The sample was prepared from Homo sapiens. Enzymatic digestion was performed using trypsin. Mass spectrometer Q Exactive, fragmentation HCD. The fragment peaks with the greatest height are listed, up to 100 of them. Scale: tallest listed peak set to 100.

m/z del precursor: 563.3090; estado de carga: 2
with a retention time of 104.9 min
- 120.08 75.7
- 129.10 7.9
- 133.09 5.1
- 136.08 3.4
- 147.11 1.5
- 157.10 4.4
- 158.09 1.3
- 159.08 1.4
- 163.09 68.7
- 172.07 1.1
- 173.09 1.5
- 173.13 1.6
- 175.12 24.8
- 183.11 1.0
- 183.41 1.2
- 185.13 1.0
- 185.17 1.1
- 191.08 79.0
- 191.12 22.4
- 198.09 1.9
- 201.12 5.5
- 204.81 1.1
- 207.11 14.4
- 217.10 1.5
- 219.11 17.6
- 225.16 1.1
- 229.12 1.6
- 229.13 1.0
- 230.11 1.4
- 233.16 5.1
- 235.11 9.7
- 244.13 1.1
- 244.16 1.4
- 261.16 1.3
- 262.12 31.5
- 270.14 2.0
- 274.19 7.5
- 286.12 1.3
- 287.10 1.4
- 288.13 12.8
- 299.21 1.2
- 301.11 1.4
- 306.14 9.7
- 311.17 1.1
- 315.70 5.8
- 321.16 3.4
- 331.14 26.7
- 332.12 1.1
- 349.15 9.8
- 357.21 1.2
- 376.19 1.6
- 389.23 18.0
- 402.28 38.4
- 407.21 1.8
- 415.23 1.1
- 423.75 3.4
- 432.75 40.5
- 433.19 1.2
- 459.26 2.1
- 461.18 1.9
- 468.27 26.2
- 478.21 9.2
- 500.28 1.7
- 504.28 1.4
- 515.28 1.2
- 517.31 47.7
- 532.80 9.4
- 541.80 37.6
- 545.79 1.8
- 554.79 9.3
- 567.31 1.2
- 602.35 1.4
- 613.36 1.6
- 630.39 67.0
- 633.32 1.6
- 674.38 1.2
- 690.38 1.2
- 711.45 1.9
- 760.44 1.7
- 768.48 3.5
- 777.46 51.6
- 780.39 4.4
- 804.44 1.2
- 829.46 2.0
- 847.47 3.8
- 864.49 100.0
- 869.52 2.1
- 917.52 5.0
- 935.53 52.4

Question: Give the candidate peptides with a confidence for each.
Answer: [+43.0058]-FASFIDKVR - probable, 90%

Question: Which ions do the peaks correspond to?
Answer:
mz,ion
175.12,y1
274.19,y2
402.28,y3
517.31,y4
630.39,y5
315.70,y5^2+
777.46,y6
389.23,y6^2+
864.49,y7
432.75,y7^2+
935.53,y8
468.27,y8^2+
191.08,b1
262.12,b2
349.15,b3
158.09,y1-NH3
500.28,y4-NH3
613.36,y5-NH3
760.44,y6-NH3
847.47,y7-NH3
423.75,y7-H2O^2+
917.52,y8-H2O
459.26,y8-H2O^2+
331.14,b3-H2O
478.21,b4-H2O
163.09,a1
321.16,a3
554.79,p-NH3^2+
159.08,int AS
201.12,int ID-CO
207.11,int SF-CO
217.10,int SF-H2O
229.12,int ID
233.16,int FI-CO
235.11,int SF
244.13,int DK
261.16,int FI
288.13,int ASF-H2O
306.14,int ASF
357.21,int IDK
376.19,int FID
504.28,int FIDK
120.08,F immonium

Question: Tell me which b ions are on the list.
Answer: b1, b2 and b3.

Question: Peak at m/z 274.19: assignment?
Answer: mz=274.19; ion=y2; description=the last 2 residues (VR), charge 1+